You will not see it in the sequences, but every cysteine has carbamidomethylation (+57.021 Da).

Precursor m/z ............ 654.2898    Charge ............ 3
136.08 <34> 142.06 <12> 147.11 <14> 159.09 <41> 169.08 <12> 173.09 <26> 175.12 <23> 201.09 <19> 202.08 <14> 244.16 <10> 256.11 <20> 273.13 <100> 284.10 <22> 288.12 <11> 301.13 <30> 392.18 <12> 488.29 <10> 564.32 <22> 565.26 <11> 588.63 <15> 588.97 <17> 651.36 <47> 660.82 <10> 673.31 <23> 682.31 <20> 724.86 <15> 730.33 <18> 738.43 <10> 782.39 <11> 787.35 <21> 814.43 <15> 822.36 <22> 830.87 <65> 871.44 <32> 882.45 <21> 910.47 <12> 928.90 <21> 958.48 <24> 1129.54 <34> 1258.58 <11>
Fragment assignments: 136.08 (imm Y), 159.09 (imm W), 175.12 (y1), 202.08 (internal-SN), 273.13 (a2), 284.10 (b2-NH3), 301.13 (b2), 564.32 (y5), 651.36 (y6), 673.31 (y13^2+), 730.33 (y14^2+), 787.35 (y15^2+), 822.36 (y16-NH3^2+), 830.87 (y16^2+), 871.44 (y8), 958.48 (y9), 1129.54 (y11), 1258.58 (y12)
Peptide: NWSNNSEGNSGYSGGFKR
Confidence: confident, 99%
Modified residues: none
Molecular formula: C82H117N27O30
Precursor mass error: +0.8 ppm
Backbone bonds with an ion: 11 of 17
Protein: Caprin-1 dimerization domain-containing protein (A0A7M7Q8K7)
Species: Nasonia vitripennis
Residues whose order the peaks leave open: N1-W2, G8-N9, G11-Y12, G14-K17

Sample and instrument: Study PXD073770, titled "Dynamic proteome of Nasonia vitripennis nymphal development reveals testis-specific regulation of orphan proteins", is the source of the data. The sample derives from Nasonia vitripennis. Proteolysis was carried out with trypsin. Spectra from Q Exactive HF.